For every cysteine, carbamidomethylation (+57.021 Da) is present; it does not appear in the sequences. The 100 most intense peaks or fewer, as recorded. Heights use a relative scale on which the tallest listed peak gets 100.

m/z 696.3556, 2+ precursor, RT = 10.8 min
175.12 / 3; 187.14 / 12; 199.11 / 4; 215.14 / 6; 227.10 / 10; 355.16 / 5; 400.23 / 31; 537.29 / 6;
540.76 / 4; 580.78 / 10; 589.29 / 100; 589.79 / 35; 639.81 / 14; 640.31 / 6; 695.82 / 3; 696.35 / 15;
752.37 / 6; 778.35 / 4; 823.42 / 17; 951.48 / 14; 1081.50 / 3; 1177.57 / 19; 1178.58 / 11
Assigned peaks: 175.12 y1 +R, 400.23 y3 +PQ, 537.29 y4 +H, 752.37 y6 +NT, 823.42 y7 +A, 951.48 y8 +Q, 540.76 y9^2+ +E, 1177.57 y10 +P, 589.29 y10^2+, 639.81 y11^2+ +T, 215.14 b2 +IT, 580.78 y10-NH3^2+, 187.14 a2, 199.11 internal TP, 227.10 internal PE, 355.16 internal PEQ, 589.79 y10^2+ isotope, 640.31 y11^2+ isotope, 1178.58 y10 isotope
Likeliest peptide: ITPEQANTHPQR
Est. probability: 99%
Molecular formula: C58H94N20O20 | Mass error: +0.9 ppm | Share of listed intensity explained: 92% | Source protein: Serine/threonine specific protein phosphatase (pphA, Q0RB14) | Protein's organism: Frankia alni | Measured neutral mass: 1390.697 Da

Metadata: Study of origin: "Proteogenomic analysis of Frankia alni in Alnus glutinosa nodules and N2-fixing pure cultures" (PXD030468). Sample species: Frankia alni. Enzymatic digestion was performed using trypsin. The mass spectrometer was Q Exactive HF.